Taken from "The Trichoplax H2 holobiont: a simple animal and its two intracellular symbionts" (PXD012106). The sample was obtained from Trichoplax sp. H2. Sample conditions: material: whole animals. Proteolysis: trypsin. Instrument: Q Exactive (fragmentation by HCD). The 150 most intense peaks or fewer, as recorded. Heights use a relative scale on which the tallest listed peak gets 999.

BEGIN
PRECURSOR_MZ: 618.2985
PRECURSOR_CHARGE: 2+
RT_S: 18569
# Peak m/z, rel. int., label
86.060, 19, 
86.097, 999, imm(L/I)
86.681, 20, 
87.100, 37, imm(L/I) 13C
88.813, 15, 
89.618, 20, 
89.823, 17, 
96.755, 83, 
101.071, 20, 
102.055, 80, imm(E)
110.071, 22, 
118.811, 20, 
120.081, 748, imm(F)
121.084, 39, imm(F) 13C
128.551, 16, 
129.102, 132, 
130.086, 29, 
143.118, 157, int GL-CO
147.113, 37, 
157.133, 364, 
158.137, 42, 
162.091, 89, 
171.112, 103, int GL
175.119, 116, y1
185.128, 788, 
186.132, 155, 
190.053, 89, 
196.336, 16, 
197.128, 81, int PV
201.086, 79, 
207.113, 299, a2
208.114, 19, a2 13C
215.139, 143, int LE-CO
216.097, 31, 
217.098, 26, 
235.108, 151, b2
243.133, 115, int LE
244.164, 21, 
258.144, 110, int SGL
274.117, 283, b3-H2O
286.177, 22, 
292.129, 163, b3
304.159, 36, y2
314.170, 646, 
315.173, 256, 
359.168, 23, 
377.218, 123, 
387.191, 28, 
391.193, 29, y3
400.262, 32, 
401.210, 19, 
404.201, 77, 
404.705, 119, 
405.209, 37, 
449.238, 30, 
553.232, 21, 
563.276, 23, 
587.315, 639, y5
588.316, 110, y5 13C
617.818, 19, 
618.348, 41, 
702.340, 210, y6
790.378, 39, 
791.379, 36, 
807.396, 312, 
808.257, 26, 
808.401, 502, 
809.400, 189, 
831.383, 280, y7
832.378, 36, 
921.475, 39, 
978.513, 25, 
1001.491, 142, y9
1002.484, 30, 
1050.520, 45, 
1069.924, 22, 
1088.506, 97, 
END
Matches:
  FSGLEDPVSER: 0.99
PTMs: none; Formula: C53H82N14O20; Monoisotopic mass: 1234.5830 Da; Precursor error: -0.4 ppm; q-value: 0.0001; Observed mass: 1234.582 Da
Apparently also in the isolation window: IAEIPFNSTNK, charge 2, m/z 617.33; its peaks: 147.11 -> y1 | 185.13 -> b2 | 314.17 -> b3 | 449.24 -> y4 | 563.28 -> y5 | 807.40 -> y7